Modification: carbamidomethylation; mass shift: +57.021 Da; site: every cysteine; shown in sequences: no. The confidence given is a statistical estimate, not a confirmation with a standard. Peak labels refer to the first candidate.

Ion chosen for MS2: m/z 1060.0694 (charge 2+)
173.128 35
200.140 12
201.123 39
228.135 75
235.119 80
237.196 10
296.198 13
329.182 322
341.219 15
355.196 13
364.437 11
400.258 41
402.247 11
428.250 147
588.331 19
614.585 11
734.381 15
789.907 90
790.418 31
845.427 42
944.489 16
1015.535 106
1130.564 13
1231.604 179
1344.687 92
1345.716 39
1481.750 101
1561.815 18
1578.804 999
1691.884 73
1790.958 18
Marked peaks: y3 (402.247) | y4 (588.331) | y6 (845.427) | y7 (944.489) | y8 (1015.535) | y9 (1130.564) | y10 (1231.604) | y11 (1344.687) | y12 (1481.750) | y13 (1578.804) | y13++ (789.907) | y14 (1691.884) | y15 (1790.958) | b2 (201.123) | b3 (329.182) | b4 (428.250) | a2 (173.128) | a4 (400.258) | int. VQ-CO (200.140) | int. VQ (228.135) | int. PH (235.119) | int. QVI (341.219)
Likeliest peptide: TVQVIPHITDAVQEWVQR [confident, 99%]
PTMs: none
Chemical formula: C95H151N27O28
Error: +1.0 ppm
Bond coverage: 13 of 17
Protein: CTP synthase (LOC113507725, A0A7E5X1B5)
Protein positions: 113-130
Measured neutral mass: 2118.124 Da
Order not fixed by the main ion series: T1-V2, Q13-E14, V16-R18

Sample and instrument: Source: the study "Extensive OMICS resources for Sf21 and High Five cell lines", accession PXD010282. Species in the dataset: Spodoptera frugiperda and Trichoplusia ni. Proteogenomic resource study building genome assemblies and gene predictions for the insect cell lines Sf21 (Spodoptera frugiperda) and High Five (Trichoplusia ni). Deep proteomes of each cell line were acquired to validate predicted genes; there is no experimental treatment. Cleaved with trypsin. Multiply charged fragments may be listed at their singly charged m/z, since the data were charge-deconvoluted.